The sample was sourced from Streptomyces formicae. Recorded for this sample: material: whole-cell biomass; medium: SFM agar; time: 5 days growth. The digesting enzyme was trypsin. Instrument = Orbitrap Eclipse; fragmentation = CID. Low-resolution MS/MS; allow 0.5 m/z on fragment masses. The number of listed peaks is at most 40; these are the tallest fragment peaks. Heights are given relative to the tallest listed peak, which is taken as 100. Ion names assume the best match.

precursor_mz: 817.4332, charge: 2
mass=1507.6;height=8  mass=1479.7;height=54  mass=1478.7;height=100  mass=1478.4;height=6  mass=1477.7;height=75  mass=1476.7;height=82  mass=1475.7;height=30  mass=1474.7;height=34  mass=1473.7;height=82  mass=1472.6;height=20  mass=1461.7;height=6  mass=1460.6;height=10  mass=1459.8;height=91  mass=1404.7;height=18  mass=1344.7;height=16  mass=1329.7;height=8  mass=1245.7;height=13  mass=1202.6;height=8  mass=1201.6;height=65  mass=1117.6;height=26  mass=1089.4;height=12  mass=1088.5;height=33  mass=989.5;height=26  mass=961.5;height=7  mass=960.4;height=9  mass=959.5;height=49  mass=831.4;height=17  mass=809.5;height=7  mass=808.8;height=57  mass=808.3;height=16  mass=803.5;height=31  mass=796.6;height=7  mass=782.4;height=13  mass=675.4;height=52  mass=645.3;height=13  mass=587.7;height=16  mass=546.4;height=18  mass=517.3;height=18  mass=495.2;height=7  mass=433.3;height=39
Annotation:
m/z 517.3: y5
m/z 645.3: y6 +Q
m/z 831.4: y7 +W
m/z 959.5: y8 +Q
m/z 1088.5: y9 +E
m/z 1201.6: y10 +L
m/z 433.3: b1 +(tmtpro)-Q
m/z 546.4: b2 +L
m/z 675.4: b3 +E
m/z 803.5: b4 +Q
m/z 989.5: b5 +W
m/z 1117.6: b6 +Q
m/z 1245.7: b8 +GA
m/z 1344.7: b9 +V
m/z 1459.8: b10 +D
m/z 808.8: precursor-H2O++
m/z 960.4: y8 M+1
m/z 1089.4: y9 M+1
m/z 1202.6: y10 M+1
m/z 1460.6: b10 M+1
Candidates, best first:
- (tmtpro)-QLEQWQGAVDR (secure, 99%)
Modified residues: a TMTpro tag on the N-terminus | Elemental formula: C65[13C]7H113N19[15N]2O22 | Calculated mass: 1632.8545 Da | Intensity explained: 50% | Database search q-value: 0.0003 | Protein match: Ribonuclease D (KY5_6199c, A0A291QI67) | Protein positions: 310-320 | Residues the ladder does not order: G7-A8